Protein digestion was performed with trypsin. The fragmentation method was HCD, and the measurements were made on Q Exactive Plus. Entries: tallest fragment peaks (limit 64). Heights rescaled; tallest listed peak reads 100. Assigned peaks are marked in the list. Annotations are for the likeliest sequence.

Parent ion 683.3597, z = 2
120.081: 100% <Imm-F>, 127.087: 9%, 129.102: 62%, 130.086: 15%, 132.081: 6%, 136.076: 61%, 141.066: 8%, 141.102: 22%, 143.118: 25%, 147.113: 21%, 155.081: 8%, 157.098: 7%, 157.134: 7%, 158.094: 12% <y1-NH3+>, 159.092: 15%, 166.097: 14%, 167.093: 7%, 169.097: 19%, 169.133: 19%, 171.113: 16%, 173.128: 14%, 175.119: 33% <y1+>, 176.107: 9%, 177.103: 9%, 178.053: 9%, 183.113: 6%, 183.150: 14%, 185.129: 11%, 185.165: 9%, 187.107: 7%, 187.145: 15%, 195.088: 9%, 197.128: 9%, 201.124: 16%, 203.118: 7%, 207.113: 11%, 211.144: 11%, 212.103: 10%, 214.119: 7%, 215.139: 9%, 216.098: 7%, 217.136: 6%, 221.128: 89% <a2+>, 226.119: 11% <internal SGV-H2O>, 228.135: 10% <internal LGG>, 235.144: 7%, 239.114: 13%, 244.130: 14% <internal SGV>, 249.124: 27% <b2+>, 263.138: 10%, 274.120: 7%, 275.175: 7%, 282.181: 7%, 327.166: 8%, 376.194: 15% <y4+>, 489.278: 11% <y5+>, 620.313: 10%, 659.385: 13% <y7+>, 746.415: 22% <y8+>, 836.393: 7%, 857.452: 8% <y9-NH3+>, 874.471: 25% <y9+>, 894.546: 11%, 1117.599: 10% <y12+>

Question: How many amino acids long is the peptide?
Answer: Number of residues: 14.

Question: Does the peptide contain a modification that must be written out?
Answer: No, nothing to report.

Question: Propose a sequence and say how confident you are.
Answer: TFSGVQSGILGGSR (prob. 99%)

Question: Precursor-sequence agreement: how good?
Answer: With a calculated m/z of 683.3597, the error comes to 0.0 ppm.

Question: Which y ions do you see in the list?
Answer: y1, y4, y5, y7, y8, y9 and y12.

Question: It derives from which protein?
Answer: Porin (E4Q23_03640, A0ABX1TRQ4, Candidatus Accumulibacter), residues 53 to 66.

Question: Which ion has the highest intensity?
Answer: Peak m/z 120.081 -> Imm-F: the immonium ion of phenylalanine.